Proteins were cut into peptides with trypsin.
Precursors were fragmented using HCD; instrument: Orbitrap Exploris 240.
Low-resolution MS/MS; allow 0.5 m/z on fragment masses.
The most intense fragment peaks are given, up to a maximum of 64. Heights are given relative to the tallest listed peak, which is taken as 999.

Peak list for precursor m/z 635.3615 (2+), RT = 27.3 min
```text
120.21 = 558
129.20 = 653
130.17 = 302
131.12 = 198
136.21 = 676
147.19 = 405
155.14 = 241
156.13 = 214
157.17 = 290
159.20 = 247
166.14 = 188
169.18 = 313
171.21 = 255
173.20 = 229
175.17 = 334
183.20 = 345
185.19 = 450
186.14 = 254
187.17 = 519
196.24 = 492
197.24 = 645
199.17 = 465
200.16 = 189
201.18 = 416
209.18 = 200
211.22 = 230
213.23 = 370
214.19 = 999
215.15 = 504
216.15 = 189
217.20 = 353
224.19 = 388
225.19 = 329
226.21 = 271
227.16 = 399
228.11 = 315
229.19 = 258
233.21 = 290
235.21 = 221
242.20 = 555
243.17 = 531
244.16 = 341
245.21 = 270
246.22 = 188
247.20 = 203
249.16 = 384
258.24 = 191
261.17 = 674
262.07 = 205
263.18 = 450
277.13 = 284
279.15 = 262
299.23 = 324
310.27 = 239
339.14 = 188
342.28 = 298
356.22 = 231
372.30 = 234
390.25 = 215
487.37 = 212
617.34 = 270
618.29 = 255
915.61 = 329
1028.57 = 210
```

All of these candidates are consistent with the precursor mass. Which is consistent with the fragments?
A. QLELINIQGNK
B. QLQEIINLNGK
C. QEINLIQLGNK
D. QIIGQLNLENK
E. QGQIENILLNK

Answer: D, QIIGQLNLENK. Matched b and y ions stand at 4 for A, 3 for B, 3 for C, 7 for D and 4 for E.

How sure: confident
Ions assigned: 129.20 -> y1-H2O, 147.19 -> y1, 214.19 -> a2, 224.19 -> b2-H2O, 242.20 -> b2, 261.17 -> y2, 372.30 -> y3-H2O, 390.25 -> y3, 617.34 -> y5, 915.61 -> y8, 1028.57 -> y9